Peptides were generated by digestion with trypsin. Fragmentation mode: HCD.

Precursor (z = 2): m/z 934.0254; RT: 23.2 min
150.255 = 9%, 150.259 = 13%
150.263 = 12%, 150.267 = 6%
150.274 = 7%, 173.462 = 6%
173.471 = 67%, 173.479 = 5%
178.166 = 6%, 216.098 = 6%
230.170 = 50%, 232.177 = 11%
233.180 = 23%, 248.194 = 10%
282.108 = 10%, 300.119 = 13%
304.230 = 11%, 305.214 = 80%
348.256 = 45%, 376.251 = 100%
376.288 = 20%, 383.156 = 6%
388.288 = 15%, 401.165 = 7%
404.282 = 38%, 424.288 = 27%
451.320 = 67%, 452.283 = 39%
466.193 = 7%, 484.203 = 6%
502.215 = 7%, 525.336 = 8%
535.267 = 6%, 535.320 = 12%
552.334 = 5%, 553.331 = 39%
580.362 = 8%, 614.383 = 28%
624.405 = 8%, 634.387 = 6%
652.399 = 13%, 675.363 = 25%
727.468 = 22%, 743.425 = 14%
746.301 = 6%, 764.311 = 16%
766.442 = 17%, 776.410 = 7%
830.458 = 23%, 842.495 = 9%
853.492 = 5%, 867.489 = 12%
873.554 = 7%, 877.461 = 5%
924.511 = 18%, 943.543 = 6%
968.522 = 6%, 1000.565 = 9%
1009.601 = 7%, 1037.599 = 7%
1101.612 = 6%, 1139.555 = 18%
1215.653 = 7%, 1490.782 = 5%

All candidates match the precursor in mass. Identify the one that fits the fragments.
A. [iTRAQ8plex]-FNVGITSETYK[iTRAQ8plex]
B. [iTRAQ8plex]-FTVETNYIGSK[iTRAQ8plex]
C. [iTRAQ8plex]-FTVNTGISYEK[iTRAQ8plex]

C, which is [iTRAQ8plex]-FTVNTGISYEK[iTRAQ8plex].

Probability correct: 99%
Assigned peaks:
m/z 451.32: y1
m/z 580.36: y2
m/z 743.43: y3
m/z 830.46: y4
m/z 943.54: y5
m/z 1000.57: y6
m/z 1101.61: y7
m/z 1215.65: y8
m/z 452.28: b1
m/z 553.33: b2
m/z 652.40: b3
m/z 766.44: b4
m/z 867.49: b5
m/z 924.51: b6
m/z 1037.60: b7
m/z 535.32: b2-H2O
m/z 634.39: b3-H2O
m/z 424.29: a1
m/z 525.34: a2
m/z 624.41: a3
m/z 1009.60: a7
m/z 305.21: tag ion